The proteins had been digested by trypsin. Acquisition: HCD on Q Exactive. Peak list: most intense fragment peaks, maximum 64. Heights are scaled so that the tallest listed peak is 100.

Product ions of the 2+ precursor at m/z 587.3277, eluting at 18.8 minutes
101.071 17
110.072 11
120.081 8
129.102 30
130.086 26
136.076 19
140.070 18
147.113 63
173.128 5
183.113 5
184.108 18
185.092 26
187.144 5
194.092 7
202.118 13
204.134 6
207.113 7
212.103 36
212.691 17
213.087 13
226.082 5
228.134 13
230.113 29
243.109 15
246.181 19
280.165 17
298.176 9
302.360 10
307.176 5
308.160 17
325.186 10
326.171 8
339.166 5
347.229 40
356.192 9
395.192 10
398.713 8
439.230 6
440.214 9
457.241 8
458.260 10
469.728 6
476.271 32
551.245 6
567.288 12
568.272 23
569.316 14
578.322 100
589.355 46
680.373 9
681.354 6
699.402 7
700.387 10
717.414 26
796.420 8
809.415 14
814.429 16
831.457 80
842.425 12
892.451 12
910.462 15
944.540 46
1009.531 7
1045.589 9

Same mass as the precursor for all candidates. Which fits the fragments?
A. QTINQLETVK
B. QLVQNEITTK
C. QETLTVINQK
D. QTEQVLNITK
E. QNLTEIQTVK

(A)
b and y ions matched to peaks: 11 for A, 2 for B, 2 for C, 4 for D and 8 for E.

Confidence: 0.99
Labelled peaks: y1 = 147.113; y2 = 246.181; y3 = 347.229; y4 = 476.271; y5 = 589.355; y6 = 717.414; y7 = 831.457; y8 = 944.540; y9 = 1045.589; b2 = 230.113; b4 = 457.241; y1-H2O = 129.102; y1-NH3 = 130.086; y4-H2O = 458.260; y6-H2O = 699.402; y6-NH3 = 700.387; y7-NH3 = 814.429; b2-H2O = 212.103; b2-NH3 = 213.087; b3-H2O = 325.186; b3-NH3 = 326.171; b4-H2O = 439.230; b4-NH3 = 440.214; b5-H2O = 567.288; b5-NH3 = 568.272; b6-H2O = 680.373; b6-NH3 = 681.354; b7-H2O = 809.415; b8-H2O = 910.462; b9-H2O = 1009.531; a1 = 101.071; a2 = 202.118; precursor-H2O++ = 578.322; int. IN = 228.134; int. NQ = 243.109; int. INQ = 356.192